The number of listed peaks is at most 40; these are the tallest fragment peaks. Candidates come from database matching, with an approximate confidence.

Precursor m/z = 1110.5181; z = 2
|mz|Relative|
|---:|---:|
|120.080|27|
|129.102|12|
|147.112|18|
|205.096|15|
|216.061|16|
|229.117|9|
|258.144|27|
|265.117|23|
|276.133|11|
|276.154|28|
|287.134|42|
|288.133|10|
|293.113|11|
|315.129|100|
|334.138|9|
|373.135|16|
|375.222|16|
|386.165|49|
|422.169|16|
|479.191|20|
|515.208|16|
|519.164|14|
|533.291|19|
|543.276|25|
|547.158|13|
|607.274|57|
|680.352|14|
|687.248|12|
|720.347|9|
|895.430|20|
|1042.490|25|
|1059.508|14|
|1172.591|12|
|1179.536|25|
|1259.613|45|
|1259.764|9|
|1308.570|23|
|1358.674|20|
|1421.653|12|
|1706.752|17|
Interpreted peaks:
Imm-F: 120.080
y1-H2O: 129.102
y1: 147.112
y2-H2O: 258.144
y2: 276.154
y3: 375.222
y5: 533.291
y6: 680.352
Possible identities:
#1 [Acetyl]-GDVAEGDLIEHFSQFGTVEK, probability 80%
#2 EYFGAFGEIENIELPM[Oxidation]DTK with an M+1 precursor, probability 5%
More than one peptide fits the precursor and some of the fragments.
Measured neutral mass: 2219.022 Da

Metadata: The specimen is from Homo sapiens. Protease used: trypsin. Tandem mass spectra were obtained by HCD.